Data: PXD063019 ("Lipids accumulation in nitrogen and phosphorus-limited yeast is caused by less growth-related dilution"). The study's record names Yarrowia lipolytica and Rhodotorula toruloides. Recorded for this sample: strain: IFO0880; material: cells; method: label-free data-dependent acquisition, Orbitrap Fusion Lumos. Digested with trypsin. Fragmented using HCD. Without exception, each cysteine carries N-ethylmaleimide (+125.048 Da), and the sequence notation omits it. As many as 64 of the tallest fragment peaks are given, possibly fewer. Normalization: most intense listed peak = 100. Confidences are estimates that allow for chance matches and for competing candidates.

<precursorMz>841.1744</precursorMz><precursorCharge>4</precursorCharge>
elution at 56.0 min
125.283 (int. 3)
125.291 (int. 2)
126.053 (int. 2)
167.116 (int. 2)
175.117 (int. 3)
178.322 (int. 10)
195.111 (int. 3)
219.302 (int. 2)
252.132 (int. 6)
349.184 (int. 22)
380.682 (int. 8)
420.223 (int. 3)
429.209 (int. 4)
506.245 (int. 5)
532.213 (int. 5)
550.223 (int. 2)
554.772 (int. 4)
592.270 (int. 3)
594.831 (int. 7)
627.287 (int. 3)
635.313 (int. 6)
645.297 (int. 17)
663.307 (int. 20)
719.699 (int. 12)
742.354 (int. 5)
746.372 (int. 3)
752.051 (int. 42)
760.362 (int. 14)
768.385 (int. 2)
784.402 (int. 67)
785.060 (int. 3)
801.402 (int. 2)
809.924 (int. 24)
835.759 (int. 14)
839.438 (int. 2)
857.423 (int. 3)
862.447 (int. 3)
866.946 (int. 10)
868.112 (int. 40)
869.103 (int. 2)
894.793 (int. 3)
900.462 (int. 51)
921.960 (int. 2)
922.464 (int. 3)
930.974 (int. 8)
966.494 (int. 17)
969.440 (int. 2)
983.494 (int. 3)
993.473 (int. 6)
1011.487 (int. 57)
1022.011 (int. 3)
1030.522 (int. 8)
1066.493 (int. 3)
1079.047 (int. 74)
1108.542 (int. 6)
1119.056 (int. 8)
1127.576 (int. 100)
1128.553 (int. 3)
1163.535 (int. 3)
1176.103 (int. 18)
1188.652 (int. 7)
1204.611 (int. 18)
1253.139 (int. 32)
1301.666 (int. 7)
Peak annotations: y1 (175.117); y10 (1188.652); y10^2 (594.831); y14^2 (809.924); y15^2 (866.946); y16^2 (930.974); y17^2 (966.494); y18^2 (1030.522); y19^2 (1079.047); y19^3 (719.699); y20^2 (1127.576); y20^3 (752.051); y21^2 (1176.103); y21^3 (784.402); y22^2 (1204.611); y23^2 (1253.139); y23^3 (835.759); y24^2 (1301.666); y24^3 (868.112); y25^3 (900.462); b6 (429.209); b7 (592.270); b8 (663.307); b9 (760.362); b12 (1011.487); b13 (1108.542); y16-NH3^2 (922.464); y18-NH3^2 (1022.011); y20-NH3^2 (1119.056); b8-H2O (645.297); b9-H2O (742.354); b12-H2O (993.473); a8 (635.313); a12 (983.494); internal-PP-CO (167.116); internal-PP (195.111); internal-PPG (252.132); internal-PPPG (349.184); internal-PPPQ (420.223)
Top hit: LGSGGGYAPPPGPPPQAQNPFADQVEHAPPVRR (99%)
Precursor error: -2.0 ppm; Share of listed intensity explained: 90%; Backbone bonds with an ion: 16 of 32; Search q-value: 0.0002; Neutral mass: 3360.668 Da